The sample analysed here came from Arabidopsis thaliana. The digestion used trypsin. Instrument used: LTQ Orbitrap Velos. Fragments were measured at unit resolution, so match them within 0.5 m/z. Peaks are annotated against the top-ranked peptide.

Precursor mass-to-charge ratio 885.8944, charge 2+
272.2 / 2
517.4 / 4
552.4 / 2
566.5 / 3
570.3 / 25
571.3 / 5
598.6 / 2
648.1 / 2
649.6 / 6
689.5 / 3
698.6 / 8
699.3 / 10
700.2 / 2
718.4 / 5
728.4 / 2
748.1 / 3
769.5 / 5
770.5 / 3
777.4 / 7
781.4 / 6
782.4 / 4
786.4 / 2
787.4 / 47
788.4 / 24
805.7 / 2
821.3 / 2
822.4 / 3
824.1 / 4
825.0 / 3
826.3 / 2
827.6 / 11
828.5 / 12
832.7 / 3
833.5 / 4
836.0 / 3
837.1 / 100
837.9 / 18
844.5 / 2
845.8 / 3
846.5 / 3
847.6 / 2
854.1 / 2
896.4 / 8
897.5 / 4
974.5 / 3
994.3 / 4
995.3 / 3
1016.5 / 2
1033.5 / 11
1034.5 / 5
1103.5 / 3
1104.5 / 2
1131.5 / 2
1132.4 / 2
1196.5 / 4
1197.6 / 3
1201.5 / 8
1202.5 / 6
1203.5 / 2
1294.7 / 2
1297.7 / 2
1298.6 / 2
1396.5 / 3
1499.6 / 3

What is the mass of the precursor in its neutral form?
M = (m/z − 1.00728) × 2 = 1769.774 Da.

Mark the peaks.
272.2 = y2, 517.4 = y9-H3PO4 2+, 570.3 = y5, 571.3 = y5 isotope, 698.6 = y11 2+, 699.3 = y6, 700.2 = y6 isotope, 777.4 = b6, 837.1 = precursor-H3PO4 2+, 846.5 = b7-H3PO4, 847.6 = b7-H3PO4 isotope, 896.4 = y8-H3PO4, 897.5 = y8-H3PO4 isotope, 974.5 = b8-H3PO4, 994.3 = y8, 1033.5 = y9-H3PO4, 1034.5 = y9-H3PO4 isotope, 1103.5 = b9-H3PO4, 1104.5 = b9-H3PO4 isotope, 1131.5 = y9, 1132.4 = y9 isotope, 1196.5 = y10-H3PO4, 1197.6 = y10-H3PO4 isotope, 1201.5 = b9, 1202.5 = b9 isotope, 1297.7 = y11-H3PO4, 1298.6 = b10, 1396.5 = y12-H3PO4, 1499.6 = b12

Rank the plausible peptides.
YLVTYHS(ph)QEPSNPR - high

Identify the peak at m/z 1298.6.
It is b10 at m/z 1298.6: the first 10 residues (YLVTYHSQEP), charge 1+.

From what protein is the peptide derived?
Eukaryotic translation initiation factor 3 subunit B (TIF3B1, Q9C5Z1), residues 263 to 276 (other genes whose proteins hold it: 4).